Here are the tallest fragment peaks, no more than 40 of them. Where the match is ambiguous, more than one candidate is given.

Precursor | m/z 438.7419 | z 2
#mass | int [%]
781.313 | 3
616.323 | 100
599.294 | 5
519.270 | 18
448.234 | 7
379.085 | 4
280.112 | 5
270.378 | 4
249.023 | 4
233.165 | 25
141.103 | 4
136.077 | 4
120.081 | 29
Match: FLPALC[+57.0215]R - confident
Modifications: carbamidomethylation on C6
Elemental formula: C40H65N11O9S
Monoisotopic mass: 875.4687 Da
Error: +0.6 ppm
Share of listed intensity explained: 87%
Bonds covered: 3 of 6
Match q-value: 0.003
Protein match: Large ribosomal subunit protein eL8 (RPL7A, P62424)
Position in protein: 169-175
Measured neutral mass: 875.469 Da
Specificity: one end was not made by the enzyme
Residues the ladder does not order: F1-L2, L5-R7
What each peak is:
* 616.323 = y5
* 120.081 = imm(F)
* 233.165 = a2
* 519.270 = y4
* 448.234 = y3
* 599.294 = y5-NH3

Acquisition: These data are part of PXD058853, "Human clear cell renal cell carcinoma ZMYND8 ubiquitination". organism=Homo sapiens. The study asks how the ubiquitin ligase adaptor SPOP modifies ZMYND8 in clear cell renal cell carcinoma and drives mTOR inhibitor resistance. For this dataset, tagged ZMYND8 was co-expressed with ubiquitin and SPOP in 293T cells and immunopurified (anti-HA or anti-Flag) to map ubiquitination sites. Sample conditions: strain: HEK293T; material: cell lysate immunoprecipitate; genotype: overexpression of tagged ZMYND8, ubiquitin and SPOP. Enzyme: trypsin. Tandem mass spectra were obtained on LTQ Orbitrap Elite. Note that fragments of known charge are reported as if singly charged.